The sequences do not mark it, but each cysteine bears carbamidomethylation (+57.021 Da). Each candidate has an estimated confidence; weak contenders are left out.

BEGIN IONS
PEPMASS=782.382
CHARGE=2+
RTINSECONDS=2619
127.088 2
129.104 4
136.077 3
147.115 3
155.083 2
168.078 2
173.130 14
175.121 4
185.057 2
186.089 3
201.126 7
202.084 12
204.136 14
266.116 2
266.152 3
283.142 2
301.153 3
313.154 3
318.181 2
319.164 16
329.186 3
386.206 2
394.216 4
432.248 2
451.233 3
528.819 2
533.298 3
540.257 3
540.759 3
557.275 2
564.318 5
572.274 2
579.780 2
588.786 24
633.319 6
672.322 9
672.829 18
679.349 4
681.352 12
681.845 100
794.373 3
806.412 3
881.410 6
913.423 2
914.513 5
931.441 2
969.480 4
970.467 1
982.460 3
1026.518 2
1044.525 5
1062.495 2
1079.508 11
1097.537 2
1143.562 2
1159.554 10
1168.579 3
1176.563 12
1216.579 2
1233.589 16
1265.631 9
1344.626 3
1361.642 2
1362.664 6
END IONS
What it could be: {"SNPPAQYSWTIN[+0.9840]GK": "very high"}
Modifications: deamidation on N12
Share of listed intensity explained: 47%
Measured neutral mass: 1562.749 Da
Residues the ladder does not order: S1-N2, S8-W9
Annotated peaks:
- 129.10: y1-H2O+
- 136.08: immonium Y
- 147.12: y1+
- 185.06: b2-NH3+
- 202.08: b2+
- 204.14: y2+
- 266.15: internal PPA
- 301.15: y3-H2O+
- 319.16: y3+
- 394.22: internal PPAQ
- 432.25: y4+
- 533.30: y5+
- 540.76: y9-NH3++
- 557.28: internal PPAQY
- 633.32: y11++
- 681.85: y12++
- 806.41: y7+
- 969.48: y8+
- 1097.54: y9+
- 1168.58: y10+
- 1265.63: y11+

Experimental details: The sample originates from Homo sapiens. Dissociation method: HCD.